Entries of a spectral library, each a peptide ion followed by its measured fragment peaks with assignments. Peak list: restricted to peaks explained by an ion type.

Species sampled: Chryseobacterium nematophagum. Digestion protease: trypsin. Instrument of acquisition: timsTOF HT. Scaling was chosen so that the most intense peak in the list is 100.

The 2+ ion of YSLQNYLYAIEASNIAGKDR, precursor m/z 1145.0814
* (546.303, 1.1) (y5)
* (606.288, 1.6) (b5)
* (659.387, 1.3) (y6)
* (752.321, 2.4) (b6-NH3)
* (769.339, 2.3) (b6)
* (860.461, 1.6) (y8)
* (865.413, 1.3) (b7-NH3)
* (882.433, 2.1) (b7)
* (899.463, 1.4) (y16++)
* (1060.543, 3.2) (y10)
* (1116.533, 1.5) (b9)
* (1244.655, 2.5) (y12)
* (1407.711, 2.1) (y13)
* (2039.058, 2.0) (y18)
* (2289.152, 100.0) (parent)
Probability: 0.99

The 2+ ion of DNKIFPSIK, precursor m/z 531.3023
* (340.159, 5.8) (b3-H2O)
* (341.147, 12.5) (b3-NH3)
* (347.226, 6.4) (y3)
* (358.166, 2.7) (b3)
* (426.272, 3.0) (y4-H2O)
* (444.284, 52.1) (y4)
* (453.245, 6.7) (b4-H2O)
* (454.229, 8.7) (b4-NH3)
* (471.255, 22.0) (b4)
* (473.789, 9.9) (y8++)
* (503.298, 2.6) (int NKIF)
* (522.307, 3.1) (parent-H2O++)
* (522.793, 28.4) (parent-NH3++)
* (573.333, 4.1) (y5-H2O)
* (590.332, 4.3) (a5)
* (591.351, 100.0) (y5)
* (600.308, 6.2) (b5-H2O)
* (601.294, 2.6) (b5-NH3)
* (618.328, 12.7) (b5)
* (704.435, 99.8) (y6)
* (784.390, 9.3) (b7-H2O)
* (785.379, 7.2) (b7-NH3)
* (802.408, 6.5) (b7)
* (832.529, 46.9) (y7)
* (887.493, 5.0) (a8)
* (915.496, 3.4) (b8)
* (929.548, 11.0) (y8-NH3)
* (1061.601, 85.9) (parent)
Probability: 0.99